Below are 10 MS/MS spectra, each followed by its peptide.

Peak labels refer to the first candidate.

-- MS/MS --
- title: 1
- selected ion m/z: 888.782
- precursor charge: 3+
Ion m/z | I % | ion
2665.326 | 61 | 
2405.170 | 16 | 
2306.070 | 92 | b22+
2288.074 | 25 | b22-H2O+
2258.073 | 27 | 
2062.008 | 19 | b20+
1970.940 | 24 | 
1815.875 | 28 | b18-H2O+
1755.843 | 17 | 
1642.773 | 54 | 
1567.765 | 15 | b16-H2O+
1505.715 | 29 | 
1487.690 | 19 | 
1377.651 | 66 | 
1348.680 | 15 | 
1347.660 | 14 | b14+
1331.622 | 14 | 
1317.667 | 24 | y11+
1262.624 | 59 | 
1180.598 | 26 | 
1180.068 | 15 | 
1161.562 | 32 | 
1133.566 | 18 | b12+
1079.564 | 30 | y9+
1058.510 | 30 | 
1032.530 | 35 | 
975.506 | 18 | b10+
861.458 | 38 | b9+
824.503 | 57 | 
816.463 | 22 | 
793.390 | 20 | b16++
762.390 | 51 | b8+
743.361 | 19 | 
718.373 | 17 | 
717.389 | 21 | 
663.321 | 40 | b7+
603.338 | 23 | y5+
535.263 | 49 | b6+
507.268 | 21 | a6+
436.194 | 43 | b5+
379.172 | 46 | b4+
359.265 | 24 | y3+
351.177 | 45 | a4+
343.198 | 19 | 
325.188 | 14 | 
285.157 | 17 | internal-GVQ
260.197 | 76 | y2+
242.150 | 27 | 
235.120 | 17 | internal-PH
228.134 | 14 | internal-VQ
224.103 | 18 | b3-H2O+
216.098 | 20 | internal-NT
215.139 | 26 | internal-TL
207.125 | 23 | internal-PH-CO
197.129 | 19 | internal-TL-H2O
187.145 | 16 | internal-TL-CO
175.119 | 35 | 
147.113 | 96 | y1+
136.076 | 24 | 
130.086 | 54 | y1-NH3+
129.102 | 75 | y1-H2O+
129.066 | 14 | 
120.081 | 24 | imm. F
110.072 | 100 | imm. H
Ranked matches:
* SGPHGVQVVNTGVDHTFTLDEDVLK (0.99)
Precursor neutral mass: 2663.324 Da
Order taken from the database: S1-H4, T11-G12, V13-D14, H15-T16, F17-D20, E21-D22

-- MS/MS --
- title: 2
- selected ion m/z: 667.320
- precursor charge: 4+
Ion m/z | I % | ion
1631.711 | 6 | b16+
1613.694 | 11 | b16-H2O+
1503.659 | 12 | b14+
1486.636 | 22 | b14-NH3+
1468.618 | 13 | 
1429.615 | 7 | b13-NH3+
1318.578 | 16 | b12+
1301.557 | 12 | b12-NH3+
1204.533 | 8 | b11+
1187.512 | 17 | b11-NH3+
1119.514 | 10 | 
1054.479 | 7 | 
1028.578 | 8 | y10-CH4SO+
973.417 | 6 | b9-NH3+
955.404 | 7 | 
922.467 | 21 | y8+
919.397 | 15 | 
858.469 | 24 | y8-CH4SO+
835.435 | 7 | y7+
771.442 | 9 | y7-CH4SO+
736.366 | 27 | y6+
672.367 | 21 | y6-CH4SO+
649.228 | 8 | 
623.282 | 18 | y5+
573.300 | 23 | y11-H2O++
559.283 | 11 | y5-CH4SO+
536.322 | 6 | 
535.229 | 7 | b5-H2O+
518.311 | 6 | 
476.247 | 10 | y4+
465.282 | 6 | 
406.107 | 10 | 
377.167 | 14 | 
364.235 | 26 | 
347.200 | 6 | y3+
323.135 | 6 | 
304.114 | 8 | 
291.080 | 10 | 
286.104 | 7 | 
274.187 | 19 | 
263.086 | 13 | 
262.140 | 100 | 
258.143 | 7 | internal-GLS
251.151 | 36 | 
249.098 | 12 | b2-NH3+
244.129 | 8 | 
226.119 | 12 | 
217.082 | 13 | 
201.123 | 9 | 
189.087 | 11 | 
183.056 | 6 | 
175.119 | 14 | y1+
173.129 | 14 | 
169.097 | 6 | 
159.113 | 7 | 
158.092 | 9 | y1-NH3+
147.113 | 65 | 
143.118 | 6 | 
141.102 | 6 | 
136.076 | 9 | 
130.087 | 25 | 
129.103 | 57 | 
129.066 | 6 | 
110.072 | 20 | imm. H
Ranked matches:
* QHATDQHATVDNQGAGLSVIM[Oxidation]EATR (0.90)
Precursor neutral mass: 2665.251 Da
Order taken from the database: Q1-D11, Q13-G14, A15-G16, A23-T24

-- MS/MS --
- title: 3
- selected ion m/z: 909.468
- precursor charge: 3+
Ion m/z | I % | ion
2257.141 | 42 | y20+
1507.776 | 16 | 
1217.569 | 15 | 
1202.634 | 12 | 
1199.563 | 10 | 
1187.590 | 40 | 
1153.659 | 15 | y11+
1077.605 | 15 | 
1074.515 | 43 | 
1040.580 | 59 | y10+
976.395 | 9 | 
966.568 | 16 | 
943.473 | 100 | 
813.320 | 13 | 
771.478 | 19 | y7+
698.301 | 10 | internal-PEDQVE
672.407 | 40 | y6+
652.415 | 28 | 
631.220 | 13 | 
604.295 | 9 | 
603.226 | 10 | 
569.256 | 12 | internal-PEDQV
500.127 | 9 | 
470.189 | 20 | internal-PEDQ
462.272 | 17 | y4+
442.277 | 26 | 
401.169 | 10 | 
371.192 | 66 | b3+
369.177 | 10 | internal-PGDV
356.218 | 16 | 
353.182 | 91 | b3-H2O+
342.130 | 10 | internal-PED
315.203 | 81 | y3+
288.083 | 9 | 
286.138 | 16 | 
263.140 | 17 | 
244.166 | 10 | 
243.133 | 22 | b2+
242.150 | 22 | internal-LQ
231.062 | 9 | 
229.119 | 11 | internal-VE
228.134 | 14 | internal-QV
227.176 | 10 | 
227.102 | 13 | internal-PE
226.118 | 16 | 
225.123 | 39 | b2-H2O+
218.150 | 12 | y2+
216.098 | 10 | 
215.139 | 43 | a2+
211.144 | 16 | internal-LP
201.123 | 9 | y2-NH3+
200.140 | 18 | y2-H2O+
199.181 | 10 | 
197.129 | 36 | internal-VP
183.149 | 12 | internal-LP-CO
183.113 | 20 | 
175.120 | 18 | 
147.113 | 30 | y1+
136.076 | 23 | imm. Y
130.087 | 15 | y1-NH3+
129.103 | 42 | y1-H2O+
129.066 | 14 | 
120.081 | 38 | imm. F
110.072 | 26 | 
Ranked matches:
* ELQVPEDQVEDYKLPGDVPLFPAK (0.90)
Precursor neutral mass: 2725.382 Da
Order taken from the database: E1-L2, P5-K13, P15-D17, P19-L20

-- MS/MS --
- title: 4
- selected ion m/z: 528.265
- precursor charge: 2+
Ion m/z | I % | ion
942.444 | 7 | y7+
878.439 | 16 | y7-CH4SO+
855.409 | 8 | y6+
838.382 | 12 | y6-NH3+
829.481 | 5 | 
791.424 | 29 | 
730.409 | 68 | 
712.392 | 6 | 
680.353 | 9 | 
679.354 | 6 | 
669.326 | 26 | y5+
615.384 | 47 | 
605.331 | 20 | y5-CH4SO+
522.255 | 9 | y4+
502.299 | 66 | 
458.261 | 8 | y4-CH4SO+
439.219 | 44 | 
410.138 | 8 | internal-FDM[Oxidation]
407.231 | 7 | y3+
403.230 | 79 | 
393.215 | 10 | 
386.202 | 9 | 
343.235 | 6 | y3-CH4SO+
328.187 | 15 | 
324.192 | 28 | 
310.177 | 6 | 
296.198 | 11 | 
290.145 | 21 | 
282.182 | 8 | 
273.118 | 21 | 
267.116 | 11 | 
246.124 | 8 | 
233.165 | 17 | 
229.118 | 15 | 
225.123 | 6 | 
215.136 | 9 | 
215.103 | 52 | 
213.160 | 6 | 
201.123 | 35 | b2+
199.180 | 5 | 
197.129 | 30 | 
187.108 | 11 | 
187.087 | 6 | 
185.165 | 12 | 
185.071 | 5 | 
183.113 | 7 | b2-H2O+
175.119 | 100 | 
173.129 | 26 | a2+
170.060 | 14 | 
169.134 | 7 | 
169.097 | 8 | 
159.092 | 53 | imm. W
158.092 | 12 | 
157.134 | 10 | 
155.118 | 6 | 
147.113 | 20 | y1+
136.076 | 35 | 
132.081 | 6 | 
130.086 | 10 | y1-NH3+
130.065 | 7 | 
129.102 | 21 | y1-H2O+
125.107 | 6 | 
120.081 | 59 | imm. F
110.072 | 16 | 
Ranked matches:
* LSWFDM[Oxidation]IK (0.99)
Precursor neutral mass: 1054.515 Da
Order taken from the database: M6-I7

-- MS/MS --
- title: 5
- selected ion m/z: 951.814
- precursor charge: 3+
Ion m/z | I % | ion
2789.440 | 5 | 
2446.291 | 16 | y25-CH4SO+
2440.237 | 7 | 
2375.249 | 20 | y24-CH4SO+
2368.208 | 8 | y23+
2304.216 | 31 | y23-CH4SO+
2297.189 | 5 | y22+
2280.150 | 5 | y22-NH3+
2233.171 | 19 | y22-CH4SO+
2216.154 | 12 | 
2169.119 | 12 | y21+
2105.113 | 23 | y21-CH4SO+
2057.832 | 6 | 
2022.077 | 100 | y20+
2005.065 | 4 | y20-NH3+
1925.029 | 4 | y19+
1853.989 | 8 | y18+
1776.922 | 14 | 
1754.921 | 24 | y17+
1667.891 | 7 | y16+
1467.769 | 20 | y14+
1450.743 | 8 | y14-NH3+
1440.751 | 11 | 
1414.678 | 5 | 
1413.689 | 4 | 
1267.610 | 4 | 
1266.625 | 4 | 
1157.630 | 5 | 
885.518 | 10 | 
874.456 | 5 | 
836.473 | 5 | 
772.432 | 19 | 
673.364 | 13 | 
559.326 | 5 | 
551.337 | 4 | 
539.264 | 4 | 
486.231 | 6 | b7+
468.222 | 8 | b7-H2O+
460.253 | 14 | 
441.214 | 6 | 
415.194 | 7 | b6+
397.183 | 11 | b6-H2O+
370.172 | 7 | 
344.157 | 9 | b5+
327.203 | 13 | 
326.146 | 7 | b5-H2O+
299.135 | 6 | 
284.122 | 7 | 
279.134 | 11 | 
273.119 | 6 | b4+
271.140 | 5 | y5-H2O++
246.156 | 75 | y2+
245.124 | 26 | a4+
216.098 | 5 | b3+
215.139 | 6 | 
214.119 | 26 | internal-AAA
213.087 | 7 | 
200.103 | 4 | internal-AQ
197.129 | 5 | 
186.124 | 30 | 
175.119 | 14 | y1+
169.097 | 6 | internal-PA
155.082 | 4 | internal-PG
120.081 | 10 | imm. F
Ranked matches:
* AGSGAAAAQM[Oxidation]PAVSSLPSPGIFGPRPTDAR (0.99)
Precursor neutral mass: 2852.420 Da
Order taken from the database: A1-S3, S15-L16, P17-D28

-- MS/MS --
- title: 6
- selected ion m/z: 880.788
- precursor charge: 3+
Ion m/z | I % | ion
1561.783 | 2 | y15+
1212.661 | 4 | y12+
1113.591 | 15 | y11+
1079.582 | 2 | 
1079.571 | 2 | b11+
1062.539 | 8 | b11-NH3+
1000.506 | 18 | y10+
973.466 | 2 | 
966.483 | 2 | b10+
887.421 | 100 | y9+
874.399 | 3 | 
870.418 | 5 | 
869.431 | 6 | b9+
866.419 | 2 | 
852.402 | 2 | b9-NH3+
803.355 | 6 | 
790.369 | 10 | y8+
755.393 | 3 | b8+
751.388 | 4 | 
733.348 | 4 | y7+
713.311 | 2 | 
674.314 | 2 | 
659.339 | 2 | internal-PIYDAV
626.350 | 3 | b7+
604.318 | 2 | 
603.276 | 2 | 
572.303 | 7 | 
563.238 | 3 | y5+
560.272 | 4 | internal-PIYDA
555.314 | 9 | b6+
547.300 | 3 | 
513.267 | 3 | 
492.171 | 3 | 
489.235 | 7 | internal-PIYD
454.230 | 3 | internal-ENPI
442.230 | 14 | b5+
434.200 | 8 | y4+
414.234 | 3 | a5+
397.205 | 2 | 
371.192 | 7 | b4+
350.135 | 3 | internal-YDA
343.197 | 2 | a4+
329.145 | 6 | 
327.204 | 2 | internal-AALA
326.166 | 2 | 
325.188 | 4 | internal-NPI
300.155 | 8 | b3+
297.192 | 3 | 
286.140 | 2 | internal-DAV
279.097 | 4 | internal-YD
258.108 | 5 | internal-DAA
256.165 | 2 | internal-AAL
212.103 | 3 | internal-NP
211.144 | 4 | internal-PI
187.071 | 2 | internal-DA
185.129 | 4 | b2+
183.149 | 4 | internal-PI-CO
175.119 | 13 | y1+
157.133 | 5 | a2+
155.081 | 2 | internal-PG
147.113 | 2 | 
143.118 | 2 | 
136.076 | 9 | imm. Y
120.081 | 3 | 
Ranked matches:
* ALDAALAENPIYDAVILPGGLEGSDR (0.99)
Precursor neutral mass: 2639.342 Da
Order taken from the database: A1-L2, Y12-A14, G20-L21, G23-D25

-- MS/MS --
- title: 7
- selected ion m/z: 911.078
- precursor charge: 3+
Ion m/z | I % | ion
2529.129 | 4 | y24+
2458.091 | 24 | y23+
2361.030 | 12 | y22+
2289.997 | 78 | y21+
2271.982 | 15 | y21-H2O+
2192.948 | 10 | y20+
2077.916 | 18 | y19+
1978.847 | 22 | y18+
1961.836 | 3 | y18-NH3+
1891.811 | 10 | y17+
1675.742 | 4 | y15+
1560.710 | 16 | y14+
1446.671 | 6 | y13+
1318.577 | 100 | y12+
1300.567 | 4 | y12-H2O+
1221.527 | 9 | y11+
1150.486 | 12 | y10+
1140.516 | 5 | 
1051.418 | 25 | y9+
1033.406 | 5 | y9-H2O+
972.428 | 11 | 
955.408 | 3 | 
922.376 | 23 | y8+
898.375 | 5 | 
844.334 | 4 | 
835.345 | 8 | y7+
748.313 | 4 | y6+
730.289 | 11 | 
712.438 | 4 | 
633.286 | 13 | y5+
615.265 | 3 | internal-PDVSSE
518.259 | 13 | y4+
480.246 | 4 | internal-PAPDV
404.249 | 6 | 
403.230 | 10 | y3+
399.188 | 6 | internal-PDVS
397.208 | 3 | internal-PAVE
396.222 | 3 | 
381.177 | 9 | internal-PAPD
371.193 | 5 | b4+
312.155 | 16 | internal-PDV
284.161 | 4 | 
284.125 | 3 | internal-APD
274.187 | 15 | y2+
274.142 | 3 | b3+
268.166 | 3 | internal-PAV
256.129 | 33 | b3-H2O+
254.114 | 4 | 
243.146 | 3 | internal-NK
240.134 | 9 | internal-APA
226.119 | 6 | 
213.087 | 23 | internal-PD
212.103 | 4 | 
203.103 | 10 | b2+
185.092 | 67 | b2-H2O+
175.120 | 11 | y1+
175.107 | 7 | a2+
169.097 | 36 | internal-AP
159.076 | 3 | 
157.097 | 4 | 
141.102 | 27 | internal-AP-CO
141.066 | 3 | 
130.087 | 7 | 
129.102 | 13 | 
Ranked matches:
* TTAPAPDVSSEDNKPAVESSDDDEVR (0.99)
Precursor neutral mass: 2730.212 Da
Order taken from the database: S10-E11

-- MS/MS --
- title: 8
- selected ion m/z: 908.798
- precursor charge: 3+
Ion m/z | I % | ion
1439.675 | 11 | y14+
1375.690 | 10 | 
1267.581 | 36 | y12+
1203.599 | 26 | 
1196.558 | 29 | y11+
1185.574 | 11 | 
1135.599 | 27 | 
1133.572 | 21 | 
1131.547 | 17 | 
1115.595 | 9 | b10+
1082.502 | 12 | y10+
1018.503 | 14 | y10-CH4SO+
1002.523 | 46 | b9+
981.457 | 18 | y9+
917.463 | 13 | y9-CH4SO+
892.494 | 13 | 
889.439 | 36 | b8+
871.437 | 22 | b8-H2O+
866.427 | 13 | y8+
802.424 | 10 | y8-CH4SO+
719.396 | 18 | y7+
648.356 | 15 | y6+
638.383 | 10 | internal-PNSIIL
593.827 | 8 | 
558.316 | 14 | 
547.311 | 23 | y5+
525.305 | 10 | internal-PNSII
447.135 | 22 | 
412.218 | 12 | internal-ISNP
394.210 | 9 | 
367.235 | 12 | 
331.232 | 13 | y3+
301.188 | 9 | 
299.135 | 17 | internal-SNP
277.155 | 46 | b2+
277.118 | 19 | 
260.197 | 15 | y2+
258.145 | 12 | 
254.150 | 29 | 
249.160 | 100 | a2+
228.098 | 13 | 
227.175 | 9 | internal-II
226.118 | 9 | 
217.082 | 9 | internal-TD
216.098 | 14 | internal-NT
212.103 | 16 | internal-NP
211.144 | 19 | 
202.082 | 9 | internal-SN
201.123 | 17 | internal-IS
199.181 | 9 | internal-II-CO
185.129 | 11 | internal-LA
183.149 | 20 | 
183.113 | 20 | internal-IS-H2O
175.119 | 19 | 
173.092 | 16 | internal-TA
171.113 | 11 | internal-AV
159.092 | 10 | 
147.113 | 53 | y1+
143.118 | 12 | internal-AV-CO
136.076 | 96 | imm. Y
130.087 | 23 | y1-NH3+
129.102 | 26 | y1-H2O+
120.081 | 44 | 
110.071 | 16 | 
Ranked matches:
* YISNPNSIILAVTAANTDM[Oxidation]ATSEAIK (0.99)
Precursor neutral mass: 2723.372 Da
Order taken from the database: Y1-I2, S3-I8, A11-V12, T13-A14, S22-E23

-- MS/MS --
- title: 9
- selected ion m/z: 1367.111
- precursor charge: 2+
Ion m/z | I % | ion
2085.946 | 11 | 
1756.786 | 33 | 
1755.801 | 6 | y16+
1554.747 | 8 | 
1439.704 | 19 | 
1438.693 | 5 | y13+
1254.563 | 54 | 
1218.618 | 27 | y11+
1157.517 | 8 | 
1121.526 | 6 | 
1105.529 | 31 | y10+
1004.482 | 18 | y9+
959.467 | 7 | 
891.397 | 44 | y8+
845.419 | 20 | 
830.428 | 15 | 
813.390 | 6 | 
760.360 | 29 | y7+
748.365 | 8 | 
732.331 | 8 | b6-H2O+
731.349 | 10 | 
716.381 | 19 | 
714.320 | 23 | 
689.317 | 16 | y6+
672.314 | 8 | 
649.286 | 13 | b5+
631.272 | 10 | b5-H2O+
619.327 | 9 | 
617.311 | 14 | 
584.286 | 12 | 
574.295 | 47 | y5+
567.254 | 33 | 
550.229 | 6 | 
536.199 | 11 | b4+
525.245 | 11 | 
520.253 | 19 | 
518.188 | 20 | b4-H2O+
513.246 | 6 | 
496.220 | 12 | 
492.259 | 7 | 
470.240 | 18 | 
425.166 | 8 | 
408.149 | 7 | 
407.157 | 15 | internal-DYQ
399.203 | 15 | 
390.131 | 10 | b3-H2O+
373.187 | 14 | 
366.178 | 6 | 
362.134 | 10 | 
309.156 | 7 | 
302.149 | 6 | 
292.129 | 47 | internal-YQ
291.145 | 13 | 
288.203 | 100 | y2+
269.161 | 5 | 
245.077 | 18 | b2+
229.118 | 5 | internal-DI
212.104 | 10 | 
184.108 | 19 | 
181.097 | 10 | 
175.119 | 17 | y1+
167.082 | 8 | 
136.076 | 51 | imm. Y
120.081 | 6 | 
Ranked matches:
* EDYQLTDISDDGYLTLMADNGDLR (0.99)
Precursor neutral mass: 2732.207 Da
Order taken from the database: E1-D2, Y3-Q4, T6-I8, S9-D11, G12-Y13, N20-D22

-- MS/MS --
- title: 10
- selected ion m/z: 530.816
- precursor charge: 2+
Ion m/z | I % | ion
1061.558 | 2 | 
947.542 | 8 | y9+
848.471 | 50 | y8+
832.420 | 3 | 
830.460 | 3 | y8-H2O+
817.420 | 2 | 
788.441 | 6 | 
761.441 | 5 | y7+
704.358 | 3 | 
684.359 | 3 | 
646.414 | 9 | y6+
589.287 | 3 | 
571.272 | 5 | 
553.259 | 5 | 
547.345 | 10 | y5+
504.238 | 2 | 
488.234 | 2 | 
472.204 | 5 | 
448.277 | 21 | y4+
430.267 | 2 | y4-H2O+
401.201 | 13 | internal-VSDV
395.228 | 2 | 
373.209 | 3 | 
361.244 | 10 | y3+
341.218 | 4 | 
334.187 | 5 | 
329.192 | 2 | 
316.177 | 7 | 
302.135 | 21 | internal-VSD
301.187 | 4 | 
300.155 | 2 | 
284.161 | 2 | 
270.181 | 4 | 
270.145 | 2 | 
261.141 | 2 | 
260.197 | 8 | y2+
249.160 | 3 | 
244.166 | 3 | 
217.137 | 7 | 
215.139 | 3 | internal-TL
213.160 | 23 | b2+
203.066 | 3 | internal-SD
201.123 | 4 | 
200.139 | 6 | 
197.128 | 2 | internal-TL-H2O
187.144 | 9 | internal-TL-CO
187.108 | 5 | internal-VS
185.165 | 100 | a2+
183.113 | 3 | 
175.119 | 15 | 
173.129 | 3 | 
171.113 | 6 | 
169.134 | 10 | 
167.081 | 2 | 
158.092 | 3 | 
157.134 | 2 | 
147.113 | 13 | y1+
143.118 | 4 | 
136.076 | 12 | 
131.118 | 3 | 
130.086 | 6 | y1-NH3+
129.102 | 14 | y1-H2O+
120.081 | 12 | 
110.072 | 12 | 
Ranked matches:
* IVSDVVSTLK (0.99)
Precursor neutral mass: 1059.617 Da
Order taken from the database: none

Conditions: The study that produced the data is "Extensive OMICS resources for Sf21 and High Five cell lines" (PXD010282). The study's record names Spodoptera frugiperda and Trichoplusia ni. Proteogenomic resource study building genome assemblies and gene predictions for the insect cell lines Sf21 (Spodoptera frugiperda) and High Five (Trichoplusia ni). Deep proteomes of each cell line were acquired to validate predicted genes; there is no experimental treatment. The enzyme used for digestion was trypsin. Note that fragments of known charge are reported as if singly charged.